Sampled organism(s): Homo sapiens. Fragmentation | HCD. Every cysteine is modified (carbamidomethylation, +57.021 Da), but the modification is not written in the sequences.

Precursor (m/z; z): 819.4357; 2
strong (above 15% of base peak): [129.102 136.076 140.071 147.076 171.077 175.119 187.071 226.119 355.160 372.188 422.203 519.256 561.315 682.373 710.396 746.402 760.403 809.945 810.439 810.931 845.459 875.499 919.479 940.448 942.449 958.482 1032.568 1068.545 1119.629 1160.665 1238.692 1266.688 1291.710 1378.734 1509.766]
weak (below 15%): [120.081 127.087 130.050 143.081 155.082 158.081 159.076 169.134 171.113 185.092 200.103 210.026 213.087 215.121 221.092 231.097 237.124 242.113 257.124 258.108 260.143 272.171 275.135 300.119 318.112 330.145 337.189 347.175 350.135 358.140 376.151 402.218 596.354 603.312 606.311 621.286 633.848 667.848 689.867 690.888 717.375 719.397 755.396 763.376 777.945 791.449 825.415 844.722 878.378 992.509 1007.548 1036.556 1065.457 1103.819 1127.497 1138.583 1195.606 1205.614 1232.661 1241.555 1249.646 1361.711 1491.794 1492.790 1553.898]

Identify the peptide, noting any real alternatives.
KMSMKIRPFFPQQ
Est. probability: 99%
Alternatives: none close

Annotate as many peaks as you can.
| m/z | ion |
|---|---|
| 1266.69 | b10 |
| 372.19 | y3 |
| 226.12 | int(PQ) |
| 1378.73 | y11 |
| 1032.57 | y8 |
| 746.40 | b12²⁺ |
| 1238.69 | a10 |
| 919.48 | y7 |
| 810.93 | precursor-NH3²⁺ |
| 1160.67 | y9 |
| 875.50 | b7 |
| 810.44 | precursor-H2O²⁺ |
| 1509.77 | y12 |
| 1291.71 | y10 |
| 355.16 | y3-NH3 |
| 147.08 | y1 |
| 519.26 | y4 |
| 1119.63 | b9 |
| 682.37 | b11²⁺ |
| 120.08 | immonium F |
| 755.40 | y12²⁺ |
| 606.31 | b5 |
| 719.40 | b6 |
| 763.38 | y6 |
| 1249.65 | b10-NH3 |
| 260.14 | b2 |
| 1492.79 | b12 iso1 |
| 1361.71 | y11-NH3 |
| 347.18 | b3 |
| 1491.79 | b12 |
| 633.85 | b10²⁺ |
| 258.11 | y2-NH3 |
| 257.12 | y2-H2O |
| 130.05 | y1-NH3 |
| 275.14 | y2 |
| 689.87 | y11²⁺ |
| 330.15 | b3-NH3 |